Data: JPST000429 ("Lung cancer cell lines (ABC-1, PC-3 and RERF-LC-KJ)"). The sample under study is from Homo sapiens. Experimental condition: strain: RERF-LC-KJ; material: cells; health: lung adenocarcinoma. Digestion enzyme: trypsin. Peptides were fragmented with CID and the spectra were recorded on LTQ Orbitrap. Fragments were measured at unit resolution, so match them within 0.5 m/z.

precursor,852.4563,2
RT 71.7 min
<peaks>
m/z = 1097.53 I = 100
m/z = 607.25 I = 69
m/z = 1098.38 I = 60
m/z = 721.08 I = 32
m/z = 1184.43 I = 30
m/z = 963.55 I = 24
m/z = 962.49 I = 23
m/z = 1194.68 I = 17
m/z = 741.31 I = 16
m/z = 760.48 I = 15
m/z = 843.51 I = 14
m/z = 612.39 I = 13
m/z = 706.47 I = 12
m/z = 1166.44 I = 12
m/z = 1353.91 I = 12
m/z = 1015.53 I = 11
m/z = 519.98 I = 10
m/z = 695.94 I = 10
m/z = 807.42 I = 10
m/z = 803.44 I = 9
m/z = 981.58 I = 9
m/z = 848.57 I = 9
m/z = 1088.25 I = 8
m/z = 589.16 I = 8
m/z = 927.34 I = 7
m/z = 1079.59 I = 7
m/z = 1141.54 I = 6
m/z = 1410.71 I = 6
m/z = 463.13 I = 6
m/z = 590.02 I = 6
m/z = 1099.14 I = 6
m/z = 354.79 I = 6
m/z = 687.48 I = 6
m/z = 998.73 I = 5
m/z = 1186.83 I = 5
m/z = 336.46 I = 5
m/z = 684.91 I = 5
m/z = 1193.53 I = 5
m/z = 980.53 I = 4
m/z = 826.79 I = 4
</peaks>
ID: VLGQLTETGVVSPEQF, probability 0.90
Mods: none; Chemical formula: C76H122N18O26; Mass error: +11.9 ppm; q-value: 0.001
Labelled peaks: y4 519.98, y5-H2O 589.16, y5 607.25, b6 612.39, y6 706.47, b7 741.31, prec-H2O^2+ 843.51, y9 963.55, b10-H2O 980.53, b10-NH3 981.58, b10 998.73, b11-H2O 1079.59, b11 1097.53, b11 13C 1098.38, b12-H2O 1166.44, b12 1184.43, y11 1193.53, b14 1410.71